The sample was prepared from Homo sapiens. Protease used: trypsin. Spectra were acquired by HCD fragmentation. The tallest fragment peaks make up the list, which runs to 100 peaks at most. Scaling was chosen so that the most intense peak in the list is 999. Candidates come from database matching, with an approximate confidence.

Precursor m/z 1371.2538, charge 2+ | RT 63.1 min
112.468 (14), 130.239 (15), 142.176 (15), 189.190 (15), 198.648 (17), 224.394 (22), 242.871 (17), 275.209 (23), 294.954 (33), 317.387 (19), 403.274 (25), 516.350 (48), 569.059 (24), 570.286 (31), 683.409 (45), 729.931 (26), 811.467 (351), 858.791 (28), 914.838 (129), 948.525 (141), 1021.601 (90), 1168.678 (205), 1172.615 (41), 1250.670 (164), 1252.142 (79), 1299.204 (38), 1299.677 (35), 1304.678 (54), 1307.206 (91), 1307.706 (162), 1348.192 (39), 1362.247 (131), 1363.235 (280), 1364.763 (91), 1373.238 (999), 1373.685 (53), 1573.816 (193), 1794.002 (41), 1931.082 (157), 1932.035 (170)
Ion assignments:
275.209	y_2
403.274	y_3
516.350	y_4
948.525	y_8
1304.678	y_12
1573.816	y_15
1250.670	y_24(2+)
1307.206	y_25(2+)
683.409	b_7
811.467	b_8
1021.601	b_10
1168.678	b_11
1794.002	b_18
1362.247	prec-H2O(2+)
570.286	int. PVSSAQ
1307.706	y_25(2+)+i
Peptide call: KLPVSSAQPLFPTAGLADMTAELQKK (90%)
Modifications: none
Bonds covered: 11 of 25
From protein: Signal-transducing adaptor protein 2 (STAP2, Q9UGK3)
Residues: 369-394
Species: Homo sapiens
Precursor neutral mass: 2740.493 Da
Order not shown by the fragments: P3-A7, P9-L10, P12-A14, G15-D18, M19-E22